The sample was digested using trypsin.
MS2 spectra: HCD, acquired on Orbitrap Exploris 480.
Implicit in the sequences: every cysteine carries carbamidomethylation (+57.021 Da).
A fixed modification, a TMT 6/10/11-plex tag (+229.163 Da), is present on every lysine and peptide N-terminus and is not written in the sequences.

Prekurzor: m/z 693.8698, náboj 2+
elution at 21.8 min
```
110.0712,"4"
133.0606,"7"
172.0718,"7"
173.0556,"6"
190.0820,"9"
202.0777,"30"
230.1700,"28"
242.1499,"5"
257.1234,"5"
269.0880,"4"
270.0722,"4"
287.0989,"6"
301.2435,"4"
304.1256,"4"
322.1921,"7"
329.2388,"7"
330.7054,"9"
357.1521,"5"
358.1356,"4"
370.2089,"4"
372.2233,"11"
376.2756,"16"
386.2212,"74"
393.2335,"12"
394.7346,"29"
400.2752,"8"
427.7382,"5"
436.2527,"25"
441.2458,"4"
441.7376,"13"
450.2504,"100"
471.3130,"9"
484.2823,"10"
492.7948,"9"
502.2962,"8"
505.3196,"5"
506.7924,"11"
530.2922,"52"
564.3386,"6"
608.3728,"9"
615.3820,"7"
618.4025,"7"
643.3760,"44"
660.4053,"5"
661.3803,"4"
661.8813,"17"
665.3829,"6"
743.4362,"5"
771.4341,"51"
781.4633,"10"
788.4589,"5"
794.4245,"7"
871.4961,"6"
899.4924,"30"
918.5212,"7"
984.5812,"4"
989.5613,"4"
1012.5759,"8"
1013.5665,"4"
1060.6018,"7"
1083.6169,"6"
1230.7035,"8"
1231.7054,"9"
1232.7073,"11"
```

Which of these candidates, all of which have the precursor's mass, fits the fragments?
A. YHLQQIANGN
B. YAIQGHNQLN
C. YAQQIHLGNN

A, which is YHLQQIANGN. Matched b and y ions stand at 12 for A, 4 for B and 4 for C.

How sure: very strong
Assigned peaks: 450.2504 is b5 2+, 530.2922 is b2, 771.4341 is b4, 643.3760 is b3, 899.4924 is b5, 230.1700 is cleaved tag, 441.7376 is b5-NH3 2+, 393.2335 is b1, 506.7924 is b6 2+, 190.0820 is y2, 1012.5759 is b6, 502.2962 is a2, 615.3820 is a3, 133.0606 is y1, 172.0718 is y2-H2O, 871.4961 is a5, 287.0989 is y3-NH3, 173.0556 is y2-NH3, 1083.6169 is b7, 257.1234 is internal-QQ, 357.1521 is y4-H2O, 242.1499 is internal-LQ, 743.4362 is a4, 984.5812 is a6, 110.0712 is H immonium, 370.2089 is internal-LQQ, 358.1356 is y4-NH3, 304.1256 is y3, 441.2458 is b5-H2O 2+